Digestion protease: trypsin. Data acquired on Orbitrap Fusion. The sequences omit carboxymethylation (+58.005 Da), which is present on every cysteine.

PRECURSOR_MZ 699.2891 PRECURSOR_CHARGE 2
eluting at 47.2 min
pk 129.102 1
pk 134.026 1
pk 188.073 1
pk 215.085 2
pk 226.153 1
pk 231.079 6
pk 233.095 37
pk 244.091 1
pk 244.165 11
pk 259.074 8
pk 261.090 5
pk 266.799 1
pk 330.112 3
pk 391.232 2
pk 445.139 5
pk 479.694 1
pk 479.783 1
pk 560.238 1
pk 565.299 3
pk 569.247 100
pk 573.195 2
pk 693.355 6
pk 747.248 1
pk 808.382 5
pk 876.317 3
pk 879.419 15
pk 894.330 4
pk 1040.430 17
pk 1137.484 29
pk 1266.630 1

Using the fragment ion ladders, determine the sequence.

A precursor at m/z 699.2891 with charge 2+ means a neutral mass of 1396.564 Da.

y ladder (C-terminus first), start = water + proton (19.018):
y2 244.165: +225.147 = a gap that could be K + P
y3 391.232: +147.067 = F
y5 565.299: +174.067 = possibly S + S
y6 693.355: +128.056 = Q
y7 808.382: +115.027 = D
y8 879.419: +71.037 = A
y9 1040.430: +161.011 = C(+58.01)
y10 1137.484: +97.054 = P
Last y ion to whole peptide (MH+): 260.09 = a gap that could be C(+58.01) + V, or E + M

Putting the steps together: [gap 260.09]PCADQ[gap 174.067]F[gap 225.147]. This is not a full sequence.

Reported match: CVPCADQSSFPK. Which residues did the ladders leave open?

The gap of 260.09 is C[+58.0055]V, calculated 260.083.
The gap of 174.067 is SS, calculated 174.064.
The gap of 225.147 is PK, calculated 225.148.
The peptide's calculated mass is 1396.564 Da.

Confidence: firm
Matched peaks:
y2	244.165
y3	391.232
y5	565.299
y6	693.355
y7	808.382
y8	879.419
y9	1040.430
y10	1137.484
y10++	569.247
b2	261.090
y1-H2O	129.102
y2-H2O	226.153
y10-H2O++	560.238
a1	134.026
a2	233.095
internal PC-CO	231.079
internal DQ	244.091
internal PC	259.074
internal PCA	330.112
internal PCAD	445.139
internal PCADQ	573.195